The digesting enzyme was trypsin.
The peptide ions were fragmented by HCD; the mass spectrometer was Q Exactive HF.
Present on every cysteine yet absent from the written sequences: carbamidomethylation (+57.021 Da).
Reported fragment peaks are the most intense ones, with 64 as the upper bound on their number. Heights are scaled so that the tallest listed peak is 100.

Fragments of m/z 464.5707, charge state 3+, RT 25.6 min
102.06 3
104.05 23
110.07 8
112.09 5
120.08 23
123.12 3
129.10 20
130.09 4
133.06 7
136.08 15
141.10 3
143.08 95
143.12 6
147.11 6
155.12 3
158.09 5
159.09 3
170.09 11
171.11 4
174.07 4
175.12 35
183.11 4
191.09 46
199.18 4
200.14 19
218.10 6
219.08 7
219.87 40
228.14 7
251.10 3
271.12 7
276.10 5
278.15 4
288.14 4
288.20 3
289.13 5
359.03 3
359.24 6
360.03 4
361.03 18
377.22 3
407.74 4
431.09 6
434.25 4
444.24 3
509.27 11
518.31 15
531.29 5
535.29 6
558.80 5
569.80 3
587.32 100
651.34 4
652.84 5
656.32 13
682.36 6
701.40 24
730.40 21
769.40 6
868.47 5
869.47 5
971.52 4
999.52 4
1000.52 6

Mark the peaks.
175.12 is y1; 518.31 is y4; 730.40 is y6; 509.27 is y8(2+); 558.80 is y9(2+); 587.32 is y10(2+); 652.84 is y11(2+); 219.08 is b2; 276.10 is b3; 158.09 is y1-NH3; 289.13 is y2-NH3; 869.47 is y7-NH3; 999.52 is y8-H2O; 1000.52 is y8-NH3; 191.09 is a2; 288.14 is int. MGV; 444.24 is int. GVMR; 104.05 is imm. M; 112.09 is imm. R-NH3

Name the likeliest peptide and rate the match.
1. SMGVMRPDLVMR, probability 0.99

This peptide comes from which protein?
V-type proton ATPase proteolipid subunit (BN1205_063620, A0A0F7V7K8), residues 45 to 56; it is shared, with other genes numbering 1.

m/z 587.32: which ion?
mz=587.32; ion=y10(2+); description=the last 10 residues (GVMRPDLVMR), charge 2+